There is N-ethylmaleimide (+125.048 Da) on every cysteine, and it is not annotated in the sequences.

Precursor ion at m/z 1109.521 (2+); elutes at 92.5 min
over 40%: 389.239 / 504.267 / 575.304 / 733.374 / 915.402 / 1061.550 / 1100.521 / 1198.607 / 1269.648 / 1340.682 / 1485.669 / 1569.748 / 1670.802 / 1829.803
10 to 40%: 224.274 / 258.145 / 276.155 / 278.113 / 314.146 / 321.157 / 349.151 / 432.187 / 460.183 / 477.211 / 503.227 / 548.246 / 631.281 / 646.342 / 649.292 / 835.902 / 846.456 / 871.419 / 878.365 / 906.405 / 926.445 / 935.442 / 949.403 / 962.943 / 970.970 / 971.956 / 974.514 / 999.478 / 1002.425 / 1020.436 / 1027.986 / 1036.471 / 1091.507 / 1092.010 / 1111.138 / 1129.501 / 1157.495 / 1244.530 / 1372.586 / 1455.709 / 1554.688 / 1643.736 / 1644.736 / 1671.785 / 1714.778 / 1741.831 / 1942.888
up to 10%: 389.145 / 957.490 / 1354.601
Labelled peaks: 276.155 -> y2 +EK; 389.239 -> y3 +L; 504.267 -> y4 +D; 575.304 -> y5 +A; 646.342 -> y6 +A; 733.374 -> y7 +S; 846.456 -> y8 +I; 974.514 -> y9 +Q; 1061.550 -> y10 +S; 1198.607 -> y11 +H; 1269.648 -> y12 +A; 1340.682 -> y13 +A; 1455.709 -> y14 +D; 1569.748 -> y15 +N; 1670.802 -> y16 +T; 835.902 -> y16²⁺; 1741.831 -> y17 +A; 871.419 -> y17²⁺; 935.442 -> y18²⁺ +Q; 970.970 -> y19²⁺ +A; 999.478 -> y20²⁺ +G; 1027.986 -> y21²⁺ +G; 278.113 -> b3 +YGG; 349.151 -> b4 +A; 477.211 -> b5 +Q; 548.246 -> b6 +A; 649.292 -> b7 +T; 878.365 -> b9 +ND; 949.403 -> b10 +A; 1020.436 -> b11 +A; 1157.495 -> b12 +H; 1244.530 -> b13 +S; 1372.586 -> b14 +Q; 1485.669 -> b15 +I; 1643.736 -> b17 +SA; 1714.778 -> b18 +A; 1829.803 -> b19 +D; 915.402 -> b19²⁺; 1942.888 -> b20 +L; 971.956 -> b20²⁺; 1036.471 -> b21²⁺ +E; 258.145 -> y2-H2O; 957.490 -> y9-NH3; 926.445 -> y18-H2O²⁺; 460.183 -> b5-NH3; 631.281 -> b7-H2O; 1002.425 -> b11-H2O; 1554.688 -> b16-H2O; 906.405 -> b19-H2O²⁺; 962.943 -> b20-H2O²⁺; 321.157 -> a4; 1129.501 -> a12; 1100.521 -> precursor-H2O²⁺; 314.146 -> internal GGAQ; 1644.736 -> b17 iso1
Best match: YGGAQATNDAAHSQISAADLEK, probability 0.99
Formula: C92H144N28O36 | Share of listed intensity explained: 92% | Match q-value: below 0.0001 | From protein: Methionine--tRNA ligase, cytoplasmic (MetRS, A1ZBE9) | Residues: 809-830 | Taxon: Drosophila melanogaster | Neutral mass: 2217.027 Da | Order not shown by the fragments: none

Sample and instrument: The biological source of the sample is Drosophila melanogaster. Sample conditions: strain: S2R+; material: cells; genotype: control knockdown (lacZ dsRNA). The proteins had been digested by trypsin. Which instrument and fragmentation? Q Exactive Plus and HCD.